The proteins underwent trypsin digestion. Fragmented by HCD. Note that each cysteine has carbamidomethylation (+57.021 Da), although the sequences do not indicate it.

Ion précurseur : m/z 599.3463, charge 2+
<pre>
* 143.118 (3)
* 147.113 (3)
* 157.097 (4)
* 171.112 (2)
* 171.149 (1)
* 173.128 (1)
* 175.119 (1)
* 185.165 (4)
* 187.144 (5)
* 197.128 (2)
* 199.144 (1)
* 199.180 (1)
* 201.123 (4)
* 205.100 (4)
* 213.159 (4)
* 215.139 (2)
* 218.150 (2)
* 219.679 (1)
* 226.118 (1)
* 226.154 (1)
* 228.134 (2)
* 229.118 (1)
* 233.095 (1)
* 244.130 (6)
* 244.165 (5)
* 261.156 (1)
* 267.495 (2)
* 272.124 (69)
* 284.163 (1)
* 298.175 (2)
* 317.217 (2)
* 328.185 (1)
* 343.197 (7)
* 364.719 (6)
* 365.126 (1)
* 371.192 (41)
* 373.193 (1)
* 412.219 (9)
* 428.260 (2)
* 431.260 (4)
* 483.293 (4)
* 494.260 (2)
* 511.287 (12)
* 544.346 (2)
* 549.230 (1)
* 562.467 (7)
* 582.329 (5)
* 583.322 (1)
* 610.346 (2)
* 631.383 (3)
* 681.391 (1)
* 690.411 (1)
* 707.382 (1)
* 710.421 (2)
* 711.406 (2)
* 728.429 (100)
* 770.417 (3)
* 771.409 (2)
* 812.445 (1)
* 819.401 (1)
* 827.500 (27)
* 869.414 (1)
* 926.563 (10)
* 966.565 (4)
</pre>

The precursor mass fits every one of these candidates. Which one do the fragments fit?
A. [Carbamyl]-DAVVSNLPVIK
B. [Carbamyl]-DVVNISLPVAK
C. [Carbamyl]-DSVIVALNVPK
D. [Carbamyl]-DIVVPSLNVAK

Option D. b and y ions with a match: 1 for A, 3 for B, 2 for C and 12 for D.

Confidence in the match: firm, 99%
Labelled peaks:
| m/z | ion |
|---|---|
| 728.429 | y7 |
| 272.124 | b2 |
| 371.192 | b3 |
| 827.500 | y8 |
| 511.287 | PSLNV internal |
| 926.563 | y9 |
| 412.219 | PSLN internal |
| 343.197 | a3 |
| 244.130 | a2 |
| 364.719 | y7^2 |
| 431.260 | y4 |
| 213.159 | IV internal |
| 201.123 | y2-NH3 |
| 185.165 | IV-CO internal |
| 143.118 | VA-CO internal |
| 147.113 | y1 |
| 631.383 | y6 |
| 711.406 | y7-NH3 |
| 298.175 | PSL internal |
| 544.346 | y5 |
| 710.421 | y7-H2O |
| 218.150 | y2 |
| 171.112 | VA internal |
| 317.217 | y3 |
| 197.128 | VP internal |
| 228.134 | LN internal |
| 199.144 | VV internal |
| 171.149 | VV-CO internal |
| 284.163 | VPS internal |